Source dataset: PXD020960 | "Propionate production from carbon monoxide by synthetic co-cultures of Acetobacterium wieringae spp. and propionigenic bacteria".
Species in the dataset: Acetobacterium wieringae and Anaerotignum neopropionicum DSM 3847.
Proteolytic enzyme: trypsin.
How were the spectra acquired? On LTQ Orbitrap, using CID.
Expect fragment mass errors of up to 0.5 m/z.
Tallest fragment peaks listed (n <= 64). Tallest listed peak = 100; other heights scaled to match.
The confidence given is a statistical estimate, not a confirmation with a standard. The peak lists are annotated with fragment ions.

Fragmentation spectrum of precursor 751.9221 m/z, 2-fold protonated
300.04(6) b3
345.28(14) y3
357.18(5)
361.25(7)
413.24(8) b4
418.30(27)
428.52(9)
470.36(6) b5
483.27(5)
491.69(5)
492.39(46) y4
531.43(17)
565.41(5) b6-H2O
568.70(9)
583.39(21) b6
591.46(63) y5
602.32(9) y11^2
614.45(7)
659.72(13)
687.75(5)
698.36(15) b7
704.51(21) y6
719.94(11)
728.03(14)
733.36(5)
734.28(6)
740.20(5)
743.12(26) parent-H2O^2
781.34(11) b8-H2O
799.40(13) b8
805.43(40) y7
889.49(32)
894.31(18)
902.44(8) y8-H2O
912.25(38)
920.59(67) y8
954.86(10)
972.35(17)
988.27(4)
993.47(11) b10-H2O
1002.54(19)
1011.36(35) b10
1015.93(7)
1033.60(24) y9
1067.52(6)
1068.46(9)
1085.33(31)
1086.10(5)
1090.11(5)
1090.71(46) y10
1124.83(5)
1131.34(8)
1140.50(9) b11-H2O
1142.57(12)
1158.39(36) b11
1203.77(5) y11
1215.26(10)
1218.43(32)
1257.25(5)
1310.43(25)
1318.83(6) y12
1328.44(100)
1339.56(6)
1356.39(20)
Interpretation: AIDLGLDTLVM[Oxidation]GIR (confident, 99%)
Mods: oxidation on M11; Chemical formula: C65H115N17O21S; Precursor mass error: +8.1 ppm; Matched intensity: 49%; Cleavages seen: 10 of 13; Taxon: Acetobacterium wieringae; Measured neutral mass: 1501.830 Da; Order taken from the database: A1-I2, G12-R14